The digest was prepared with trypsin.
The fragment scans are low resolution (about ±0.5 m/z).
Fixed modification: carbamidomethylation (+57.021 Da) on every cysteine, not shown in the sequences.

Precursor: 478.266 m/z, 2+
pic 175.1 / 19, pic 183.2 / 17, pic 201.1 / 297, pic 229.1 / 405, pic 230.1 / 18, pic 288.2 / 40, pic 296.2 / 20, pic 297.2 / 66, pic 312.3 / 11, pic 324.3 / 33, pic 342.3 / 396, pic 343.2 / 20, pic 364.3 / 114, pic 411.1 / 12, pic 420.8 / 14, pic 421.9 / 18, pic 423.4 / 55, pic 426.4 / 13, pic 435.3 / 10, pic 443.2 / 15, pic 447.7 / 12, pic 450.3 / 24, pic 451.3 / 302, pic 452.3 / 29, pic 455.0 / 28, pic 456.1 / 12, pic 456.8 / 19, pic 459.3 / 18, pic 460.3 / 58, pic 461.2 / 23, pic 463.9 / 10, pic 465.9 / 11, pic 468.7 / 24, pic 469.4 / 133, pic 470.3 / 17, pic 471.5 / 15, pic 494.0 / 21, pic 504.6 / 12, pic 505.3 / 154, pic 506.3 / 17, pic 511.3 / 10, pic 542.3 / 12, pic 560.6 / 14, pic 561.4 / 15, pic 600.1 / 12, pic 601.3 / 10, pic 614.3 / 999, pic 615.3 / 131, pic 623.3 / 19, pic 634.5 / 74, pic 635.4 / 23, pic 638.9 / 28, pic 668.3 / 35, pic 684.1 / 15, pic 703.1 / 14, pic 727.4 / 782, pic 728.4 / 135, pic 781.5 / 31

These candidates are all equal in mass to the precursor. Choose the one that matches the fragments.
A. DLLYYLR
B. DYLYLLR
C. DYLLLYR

A - DLLYYLR. The matched b and y ions number 12 for A, 5 for B and 5 for C.

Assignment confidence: firm, 99%
Peak assignments: 288.2 is y2 | 451.3 is y3 | 614.3 is y4 | 727.4 is y5 | 364.3 is y5 2+ | 229.1 is b2 | 342.3 is b3 | 505.3 is b4 | 668.3 is b5 | 781.5 is b6 | 324.3 is b3-H2O | 201.1 is a2 | 469.4 is parent-H2O 2+ | 452.3 is y3 isotope | 506.3 is b4 isotope | 615.3 is y4 isotope | 728.4 is y5 isotope